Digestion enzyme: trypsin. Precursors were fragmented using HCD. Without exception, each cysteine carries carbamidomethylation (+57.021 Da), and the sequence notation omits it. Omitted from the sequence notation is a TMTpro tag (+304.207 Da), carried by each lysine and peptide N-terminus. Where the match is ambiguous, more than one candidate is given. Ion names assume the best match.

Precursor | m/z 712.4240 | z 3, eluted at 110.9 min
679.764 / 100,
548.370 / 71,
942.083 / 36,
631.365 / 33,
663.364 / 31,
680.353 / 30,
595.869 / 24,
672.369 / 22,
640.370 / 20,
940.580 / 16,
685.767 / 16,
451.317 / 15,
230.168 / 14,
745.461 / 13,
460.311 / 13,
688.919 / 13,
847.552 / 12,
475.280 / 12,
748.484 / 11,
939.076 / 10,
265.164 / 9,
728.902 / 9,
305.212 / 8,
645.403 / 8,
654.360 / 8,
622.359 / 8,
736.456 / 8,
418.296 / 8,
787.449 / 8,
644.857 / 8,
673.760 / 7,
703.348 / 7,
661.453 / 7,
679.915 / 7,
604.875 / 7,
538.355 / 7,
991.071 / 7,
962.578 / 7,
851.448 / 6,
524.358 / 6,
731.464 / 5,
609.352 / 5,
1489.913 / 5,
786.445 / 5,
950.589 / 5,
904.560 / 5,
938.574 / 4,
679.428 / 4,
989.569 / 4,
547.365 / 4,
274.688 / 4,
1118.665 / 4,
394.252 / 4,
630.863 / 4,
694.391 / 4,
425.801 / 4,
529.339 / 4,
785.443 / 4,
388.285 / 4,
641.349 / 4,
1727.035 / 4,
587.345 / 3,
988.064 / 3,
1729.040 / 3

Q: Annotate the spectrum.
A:
274.688 y2²⁺
305.212 whole tag
418.296 b1
425.801 b2²⁺
451.317 y1
460.311 b3-H3PO4²⁺
538.355 b5-H3PO4²⁺
548.370 y2
587.345 b5²⁺
595.869 b6-H3PO4²⁺
644.857 b6²⁺
645.403 b7-H3PO4²⁺
661.453 y3
679.764 precursor-H3PO4³⁺
688.919 b8-H3PO4²⁺
694.391 b7²⁺
728.902 b8-H2O²⁺
731.464 y4-NH3
745.461 b9-H3PO4²⁺
748.484 y4
785.443 b9-H2O²⁺
847.552 y5
962.578 y6
1118.665 y8
1489.913 b9-H3PO4

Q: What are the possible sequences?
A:
1. LKS[Phospho]GVDVSLPK - 0.99

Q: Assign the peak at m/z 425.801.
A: The peak at m/z 425.801 is b2²⁺: the first 2 residues (LK), charge 2+.

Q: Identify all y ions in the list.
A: y1, y2, y3, y4, y5, y6 and y8.

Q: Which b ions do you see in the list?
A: b1, b2, b5, b6 and b7.